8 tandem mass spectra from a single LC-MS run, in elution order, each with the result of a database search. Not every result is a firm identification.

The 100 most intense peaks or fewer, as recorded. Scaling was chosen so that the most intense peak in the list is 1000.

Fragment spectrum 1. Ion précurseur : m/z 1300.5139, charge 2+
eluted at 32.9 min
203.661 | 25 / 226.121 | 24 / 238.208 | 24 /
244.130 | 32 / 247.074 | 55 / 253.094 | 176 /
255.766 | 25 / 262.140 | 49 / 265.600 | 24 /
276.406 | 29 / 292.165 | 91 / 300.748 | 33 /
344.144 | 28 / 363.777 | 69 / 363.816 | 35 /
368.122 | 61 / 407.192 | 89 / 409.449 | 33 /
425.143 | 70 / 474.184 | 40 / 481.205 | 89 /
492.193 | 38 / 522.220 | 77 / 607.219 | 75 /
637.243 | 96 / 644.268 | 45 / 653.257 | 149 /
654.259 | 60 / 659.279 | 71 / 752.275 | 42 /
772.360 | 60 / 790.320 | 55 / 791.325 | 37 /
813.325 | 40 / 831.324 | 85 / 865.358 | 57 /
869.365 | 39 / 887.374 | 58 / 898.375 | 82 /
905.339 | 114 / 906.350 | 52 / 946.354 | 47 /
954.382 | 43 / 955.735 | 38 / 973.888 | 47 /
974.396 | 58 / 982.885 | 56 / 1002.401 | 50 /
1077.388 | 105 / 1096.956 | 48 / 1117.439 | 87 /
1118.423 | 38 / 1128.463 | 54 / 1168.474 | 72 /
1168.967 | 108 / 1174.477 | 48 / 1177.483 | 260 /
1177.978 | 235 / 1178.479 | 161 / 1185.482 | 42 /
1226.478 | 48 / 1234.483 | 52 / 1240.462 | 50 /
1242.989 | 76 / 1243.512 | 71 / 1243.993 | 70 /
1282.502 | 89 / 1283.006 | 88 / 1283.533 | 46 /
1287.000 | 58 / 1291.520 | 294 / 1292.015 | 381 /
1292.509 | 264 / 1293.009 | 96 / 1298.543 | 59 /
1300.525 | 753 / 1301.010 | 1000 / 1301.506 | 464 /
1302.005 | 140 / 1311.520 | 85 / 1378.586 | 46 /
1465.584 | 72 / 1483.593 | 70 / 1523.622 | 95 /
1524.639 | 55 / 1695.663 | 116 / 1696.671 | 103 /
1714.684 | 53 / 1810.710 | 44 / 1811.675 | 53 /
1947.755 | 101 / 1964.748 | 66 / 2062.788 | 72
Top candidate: unassigned

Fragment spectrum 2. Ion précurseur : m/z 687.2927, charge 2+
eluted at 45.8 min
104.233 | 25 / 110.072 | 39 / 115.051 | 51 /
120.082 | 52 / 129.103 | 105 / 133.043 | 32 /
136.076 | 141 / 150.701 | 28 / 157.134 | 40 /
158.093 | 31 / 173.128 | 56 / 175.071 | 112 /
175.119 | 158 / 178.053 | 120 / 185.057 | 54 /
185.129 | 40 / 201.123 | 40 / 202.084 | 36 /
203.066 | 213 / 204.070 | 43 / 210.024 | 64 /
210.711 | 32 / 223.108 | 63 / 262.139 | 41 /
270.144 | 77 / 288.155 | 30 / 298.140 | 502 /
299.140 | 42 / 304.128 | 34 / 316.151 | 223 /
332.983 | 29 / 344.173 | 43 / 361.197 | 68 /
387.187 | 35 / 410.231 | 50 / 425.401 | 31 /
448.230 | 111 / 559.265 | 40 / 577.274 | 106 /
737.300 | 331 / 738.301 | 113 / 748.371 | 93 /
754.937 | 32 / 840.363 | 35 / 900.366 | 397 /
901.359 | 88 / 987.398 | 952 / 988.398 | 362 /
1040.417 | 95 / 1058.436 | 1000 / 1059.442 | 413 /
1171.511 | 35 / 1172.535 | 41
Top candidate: unknown

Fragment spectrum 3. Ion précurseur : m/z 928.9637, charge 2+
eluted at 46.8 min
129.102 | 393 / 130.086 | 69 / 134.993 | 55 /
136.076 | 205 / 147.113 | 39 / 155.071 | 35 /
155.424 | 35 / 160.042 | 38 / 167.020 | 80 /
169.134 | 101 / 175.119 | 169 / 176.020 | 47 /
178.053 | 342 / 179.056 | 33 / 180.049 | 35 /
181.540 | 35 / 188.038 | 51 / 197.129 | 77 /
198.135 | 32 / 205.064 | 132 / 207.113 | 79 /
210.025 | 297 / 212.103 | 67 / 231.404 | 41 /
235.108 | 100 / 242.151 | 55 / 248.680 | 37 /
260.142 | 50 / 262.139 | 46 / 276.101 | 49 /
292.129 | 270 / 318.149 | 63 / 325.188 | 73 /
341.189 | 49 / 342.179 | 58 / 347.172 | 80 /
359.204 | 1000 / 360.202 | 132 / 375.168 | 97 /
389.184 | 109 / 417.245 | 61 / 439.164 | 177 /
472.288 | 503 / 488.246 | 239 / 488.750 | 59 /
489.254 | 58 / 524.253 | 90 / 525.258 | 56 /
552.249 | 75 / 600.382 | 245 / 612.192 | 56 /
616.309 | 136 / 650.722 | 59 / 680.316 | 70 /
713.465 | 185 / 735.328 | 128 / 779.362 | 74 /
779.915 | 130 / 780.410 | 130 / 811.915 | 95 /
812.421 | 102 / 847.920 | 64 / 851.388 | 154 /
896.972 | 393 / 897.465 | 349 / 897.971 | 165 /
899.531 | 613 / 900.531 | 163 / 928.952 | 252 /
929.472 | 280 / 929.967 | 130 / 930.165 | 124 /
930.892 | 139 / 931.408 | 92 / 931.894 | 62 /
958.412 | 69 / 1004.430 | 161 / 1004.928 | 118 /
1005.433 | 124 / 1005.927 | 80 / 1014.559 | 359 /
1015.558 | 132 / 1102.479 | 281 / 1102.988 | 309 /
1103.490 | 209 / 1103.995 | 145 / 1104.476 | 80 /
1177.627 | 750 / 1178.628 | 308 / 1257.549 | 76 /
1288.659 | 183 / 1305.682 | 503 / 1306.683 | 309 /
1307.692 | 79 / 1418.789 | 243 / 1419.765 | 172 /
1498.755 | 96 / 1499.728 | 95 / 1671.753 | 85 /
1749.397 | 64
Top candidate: YAGM(ox)LQYDGELKLPSR
Confidence: firm, 99%
Marked peaks: y1 at 175.119; y3 at 359.204; y4 at 472.288; y5 at 600.382; y6 at 713.465; y8 at 899.531; y9 at 1014.559; y10 at 1177.627; y11 at 1305.682; y14(2+) at 811.915; b2 at 235.108; b3 at 292.129; b4 at 439.164; b5 at 552.249; b11 at 1257.549; y3-NH3 at 342.179; y11-NH3 at 1288.659; y14-CH4SO(2+) at 779.915; b4-CH4SO at 375.168; b6-CH4SO at 616.309; a2 at 207.113; a5 at 524.253; prec-CH4SO(2+) at 896.972; int. GM(ox) at 205.064; int. LQ at 242.151; int. AGM(ox) at 276.101; int. GM(ox)L at 318.149; int. M(ox)LQ at 389.184; Y immonium at 136.076; a5 isotope at 525.258; y14-CH4SO(2+) isotope at 780.410; y14(2+) isotope at 812.421; y8 isotope at 900.531; y9 isotope at 1015.558; y10 isotope at 1178.628; y11 isotope at 1306.683; y11 2nd isotope at 1307.692

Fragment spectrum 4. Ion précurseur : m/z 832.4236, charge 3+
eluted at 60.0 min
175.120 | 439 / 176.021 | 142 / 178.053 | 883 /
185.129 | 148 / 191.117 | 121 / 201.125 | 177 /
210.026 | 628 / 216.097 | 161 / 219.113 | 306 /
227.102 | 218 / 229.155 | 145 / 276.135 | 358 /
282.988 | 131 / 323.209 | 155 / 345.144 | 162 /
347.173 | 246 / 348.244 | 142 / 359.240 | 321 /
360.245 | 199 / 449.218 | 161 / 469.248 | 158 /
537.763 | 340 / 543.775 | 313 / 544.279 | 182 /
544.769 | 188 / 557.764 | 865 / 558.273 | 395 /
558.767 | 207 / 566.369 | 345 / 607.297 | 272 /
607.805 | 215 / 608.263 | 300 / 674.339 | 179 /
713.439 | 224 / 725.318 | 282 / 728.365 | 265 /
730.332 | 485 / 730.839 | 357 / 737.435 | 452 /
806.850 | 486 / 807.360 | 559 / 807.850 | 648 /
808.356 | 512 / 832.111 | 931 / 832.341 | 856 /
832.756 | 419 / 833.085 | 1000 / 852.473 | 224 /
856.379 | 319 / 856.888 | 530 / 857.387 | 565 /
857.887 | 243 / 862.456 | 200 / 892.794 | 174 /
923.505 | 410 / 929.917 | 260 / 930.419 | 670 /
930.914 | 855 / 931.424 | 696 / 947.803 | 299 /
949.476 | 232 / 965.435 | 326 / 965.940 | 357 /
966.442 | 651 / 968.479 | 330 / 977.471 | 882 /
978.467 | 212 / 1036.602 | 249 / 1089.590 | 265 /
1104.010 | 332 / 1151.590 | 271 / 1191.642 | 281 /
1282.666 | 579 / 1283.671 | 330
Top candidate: DGTGVRDYIHVMDLADGHIAALR
Confidence: good, 90%
Marked peaks: y1 at 175.120; y3 at 359.240; y7 at 737.435; y8 at 852.473; y9 at 923.505; y10 at 1036.602; y12 at 1282.666; b9 at 977.471; b10(2+) at 557.764; b11(2+) at 607.297; b13(2+) at 730.332; a9 at 949.476; int. GTG at 216.097; b11(2+) isotope at 607.805; b13(2+) isotope at 730.839; b9 isotope at 978.467; y12 isotope at 1283.671

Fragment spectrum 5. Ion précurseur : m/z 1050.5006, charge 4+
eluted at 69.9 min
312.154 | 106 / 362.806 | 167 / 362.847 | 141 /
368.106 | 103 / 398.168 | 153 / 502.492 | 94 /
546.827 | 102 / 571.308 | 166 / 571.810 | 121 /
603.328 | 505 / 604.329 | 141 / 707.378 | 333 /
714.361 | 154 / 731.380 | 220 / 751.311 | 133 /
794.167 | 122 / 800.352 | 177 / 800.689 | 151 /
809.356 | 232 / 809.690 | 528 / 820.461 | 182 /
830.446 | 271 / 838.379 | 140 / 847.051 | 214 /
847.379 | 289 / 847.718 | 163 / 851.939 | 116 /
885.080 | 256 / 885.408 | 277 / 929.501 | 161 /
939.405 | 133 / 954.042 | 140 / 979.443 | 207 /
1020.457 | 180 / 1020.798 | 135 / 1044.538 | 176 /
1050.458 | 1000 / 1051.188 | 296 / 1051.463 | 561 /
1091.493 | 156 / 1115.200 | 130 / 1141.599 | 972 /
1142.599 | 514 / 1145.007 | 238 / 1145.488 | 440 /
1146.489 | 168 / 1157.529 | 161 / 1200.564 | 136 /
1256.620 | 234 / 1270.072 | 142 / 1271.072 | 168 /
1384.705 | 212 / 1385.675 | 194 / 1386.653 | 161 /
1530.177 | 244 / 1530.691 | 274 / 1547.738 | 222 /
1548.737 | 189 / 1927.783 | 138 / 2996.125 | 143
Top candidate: SYFFFDGRHNTEKAQEEMAHLLYGADPDVVQPMTVR
Confidence: good, 90%
Marked peaks: y5 at 603.328; y6 at 731.380; y7 at 830.446; y9 at 1044.538; y10 at 1141.599; y10(2+) at 571.308; y11 at 1256.620; y13 at 1384.705; y14 at 1547.738; b3 at 398.168; b8 at 1020.457; b9 at 1157.529; b12(2+) at 751.311; b16(2+) at 979.443; b19(2+) at 1145.007; b20(3+) at 809.356; b21(2+) at 1270.072; b21(3+) at 847.051; y6-NH3 at 714.361; int. PDV at 312.154; y10(2+) isotope at 571.810; y5 isotope at 604.329; b20(3+) isotope at 809.690; b21(3+) isotope at 847.379; b21(3+) 2nd isotope at 847.718; y10 isotope at 1142.599; y14 isotope at 1548.737

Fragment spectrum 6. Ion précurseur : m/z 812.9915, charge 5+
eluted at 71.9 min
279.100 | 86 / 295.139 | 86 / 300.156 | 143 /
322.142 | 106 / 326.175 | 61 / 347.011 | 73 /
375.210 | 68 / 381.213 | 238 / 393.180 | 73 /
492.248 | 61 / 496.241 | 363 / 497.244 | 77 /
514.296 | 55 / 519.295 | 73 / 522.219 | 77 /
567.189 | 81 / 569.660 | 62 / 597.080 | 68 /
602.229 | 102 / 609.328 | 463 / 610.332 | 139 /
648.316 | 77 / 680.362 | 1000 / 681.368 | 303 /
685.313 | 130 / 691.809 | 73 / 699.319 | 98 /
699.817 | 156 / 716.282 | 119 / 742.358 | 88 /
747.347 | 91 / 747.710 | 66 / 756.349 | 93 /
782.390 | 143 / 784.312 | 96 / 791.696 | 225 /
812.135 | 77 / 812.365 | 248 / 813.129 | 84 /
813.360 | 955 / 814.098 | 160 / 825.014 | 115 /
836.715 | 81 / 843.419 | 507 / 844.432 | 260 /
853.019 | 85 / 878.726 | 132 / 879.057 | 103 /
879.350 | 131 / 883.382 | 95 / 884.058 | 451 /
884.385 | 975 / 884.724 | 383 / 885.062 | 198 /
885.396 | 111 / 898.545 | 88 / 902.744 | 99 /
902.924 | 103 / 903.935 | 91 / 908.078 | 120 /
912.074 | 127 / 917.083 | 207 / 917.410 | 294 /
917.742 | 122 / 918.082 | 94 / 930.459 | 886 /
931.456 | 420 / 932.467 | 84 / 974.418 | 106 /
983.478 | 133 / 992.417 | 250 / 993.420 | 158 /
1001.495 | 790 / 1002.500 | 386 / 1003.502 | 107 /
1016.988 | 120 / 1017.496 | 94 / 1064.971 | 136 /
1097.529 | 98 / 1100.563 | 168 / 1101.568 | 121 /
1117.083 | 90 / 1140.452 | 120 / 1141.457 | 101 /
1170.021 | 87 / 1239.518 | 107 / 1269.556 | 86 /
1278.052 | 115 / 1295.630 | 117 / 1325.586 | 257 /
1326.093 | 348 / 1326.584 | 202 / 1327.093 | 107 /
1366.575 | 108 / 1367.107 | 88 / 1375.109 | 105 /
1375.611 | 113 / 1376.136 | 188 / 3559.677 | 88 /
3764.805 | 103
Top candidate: VIPSQC(cam)ENYIKNYINGGQFDKDYDVVASYAIDYAK
Confidence: good, 90%
Marked peaks: y3 at 381.213; y4 at 496.241; y5 at 609.328; y6 at 680.362; y7 at 843.419; y8 at 930.459; y9 at 1001.495; y10 at 1100.563; y20(3+) at 742.358; y9-H2O at 983.478; y9-H2O(2+) at 492.248; int. AID at 300.156; int. ASY at 322.142; int. ASYA at 393.180; int. NYIK at 519.295; int. DKDY at 522.219; int. C(cam)ENY at 567.189; int. PSQC(cam)E at 602.229; y4 isotope at 497.244; y5 isotope at 610.332; y6 isotope at 681.368; y8 isotope at 931.456; y8 2nd isotope at 932.467; y9 isotope at 1002.500; y9 2nd isotope at 1003.502; y10 isotope at 1101.568

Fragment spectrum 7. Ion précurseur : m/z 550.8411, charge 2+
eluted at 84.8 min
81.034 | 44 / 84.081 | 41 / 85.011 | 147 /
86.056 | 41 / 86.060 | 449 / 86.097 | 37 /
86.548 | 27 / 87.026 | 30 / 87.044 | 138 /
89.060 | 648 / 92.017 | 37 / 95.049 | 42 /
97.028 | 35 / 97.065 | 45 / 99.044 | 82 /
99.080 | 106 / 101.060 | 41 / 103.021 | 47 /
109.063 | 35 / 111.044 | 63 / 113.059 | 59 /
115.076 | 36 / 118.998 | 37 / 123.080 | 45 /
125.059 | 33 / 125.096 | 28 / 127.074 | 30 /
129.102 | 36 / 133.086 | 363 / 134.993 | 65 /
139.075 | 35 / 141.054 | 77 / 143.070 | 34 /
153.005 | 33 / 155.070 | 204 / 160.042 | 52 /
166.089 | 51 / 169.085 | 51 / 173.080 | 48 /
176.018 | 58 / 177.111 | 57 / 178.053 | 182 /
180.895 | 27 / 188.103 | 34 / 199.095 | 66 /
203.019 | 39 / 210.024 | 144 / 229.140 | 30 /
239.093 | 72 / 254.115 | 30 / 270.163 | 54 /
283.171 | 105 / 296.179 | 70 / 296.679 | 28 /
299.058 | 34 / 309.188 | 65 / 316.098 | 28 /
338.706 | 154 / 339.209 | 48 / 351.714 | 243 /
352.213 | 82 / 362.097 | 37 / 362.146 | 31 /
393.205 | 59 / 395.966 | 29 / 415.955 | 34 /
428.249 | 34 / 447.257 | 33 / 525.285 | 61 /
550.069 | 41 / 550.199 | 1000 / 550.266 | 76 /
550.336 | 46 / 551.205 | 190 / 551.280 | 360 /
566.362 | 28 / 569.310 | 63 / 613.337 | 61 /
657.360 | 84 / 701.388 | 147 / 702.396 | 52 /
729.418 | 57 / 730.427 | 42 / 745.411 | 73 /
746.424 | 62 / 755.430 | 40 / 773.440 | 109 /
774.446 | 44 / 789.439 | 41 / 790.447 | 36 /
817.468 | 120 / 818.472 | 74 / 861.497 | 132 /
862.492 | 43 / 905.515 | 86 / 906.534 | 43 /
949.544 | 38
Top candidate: no reliable match

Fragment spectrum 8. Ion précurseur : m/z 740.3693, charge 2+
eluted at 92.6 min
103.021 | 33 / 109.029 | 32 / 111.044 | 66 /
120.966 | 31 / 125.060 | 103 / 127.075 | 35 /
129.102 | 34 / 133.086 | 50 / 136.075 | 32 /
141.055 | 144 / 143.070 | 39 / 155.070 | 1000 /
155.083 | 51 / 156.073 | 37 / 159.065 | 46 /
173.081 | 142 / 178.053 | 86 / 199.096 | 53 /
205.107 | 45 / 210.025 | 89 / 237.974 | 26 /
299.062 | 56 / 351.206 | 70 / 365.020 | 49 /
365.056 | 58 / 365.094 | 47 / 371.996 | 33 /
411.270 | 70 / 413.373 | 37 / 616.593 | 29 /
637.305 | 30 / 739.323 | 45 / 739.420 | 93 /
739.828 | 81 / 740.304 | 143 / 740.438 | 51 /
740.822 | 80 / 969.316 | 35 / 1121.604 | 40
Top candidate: no confident match

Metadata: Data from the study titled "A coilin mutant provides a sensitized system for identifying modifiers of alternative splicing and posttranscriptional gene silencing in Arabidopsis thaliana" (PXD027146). Source organism: Arabidopsis thaliana. Sample details: strain: Col-0; material: seedlings; time: 2 weeks old. Enzyme used for proteolysis: trypsin. Fragmentation was carried out by HCD, with Q Exactive as the instrument.